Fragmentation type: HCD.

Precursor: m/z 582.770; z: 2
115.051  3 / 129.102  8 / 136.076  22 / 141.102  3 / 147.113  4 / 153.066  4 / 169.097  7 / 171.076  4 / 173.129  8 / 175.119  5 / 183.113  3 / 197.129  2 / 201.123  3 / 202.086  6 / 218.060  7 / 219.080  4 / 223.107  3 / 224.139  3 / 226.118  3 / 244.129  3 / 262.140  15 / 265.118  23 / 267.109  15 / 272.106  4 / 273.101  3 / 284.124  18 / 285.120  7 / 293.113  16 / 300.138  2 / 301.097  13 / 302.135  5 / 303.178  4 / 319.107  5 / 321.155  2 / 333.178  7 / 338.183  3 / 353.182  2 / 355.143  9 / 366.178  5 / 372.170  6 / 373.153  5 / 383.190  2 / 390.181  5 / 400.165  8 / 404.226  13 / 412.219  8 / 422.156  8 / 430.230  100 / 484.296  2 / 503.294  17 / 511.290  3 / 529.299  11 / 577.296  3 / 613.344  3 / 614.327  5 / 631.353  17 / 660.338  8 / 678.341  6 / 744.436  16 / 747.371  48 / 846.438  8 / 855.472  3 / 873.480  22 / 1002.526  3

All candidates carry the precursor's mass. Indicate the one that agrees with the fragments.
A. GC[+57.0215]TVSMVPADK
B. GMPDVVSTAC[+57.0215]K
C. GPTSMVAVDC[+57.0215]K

A - GC[+57.0215]TVSMVPADK.

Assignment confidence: 0.90
Identified fragments: 129.102 (y1-H2O) | 141.102 (PA-CO internal) | 147.113 (y1) | 169.097 (PA internal) | 173.129 (TV-CO internal) | 183.113 (TV-H2O internal) | 197.129 (VP internal) | 201.123 (TV internal) | 218.060 (b2) | 219.080 (SM internal) | 244.129 (y2-H2O) | 262.140 (y2) | 284.124 (PAD internal) | 301.097 (b3-H2O) | 319.107 (b3) | 333.178 (y3) | 383.190 (VPAD internal) | 400.165 (b4-H2O) | 412.219 (y4-H2O) | 430.230 (y4) | 511.290 (y5-H2O) | 529.299 (y5) | 660.338 (y6) | 747.371 (y7) | 846.438 (y8)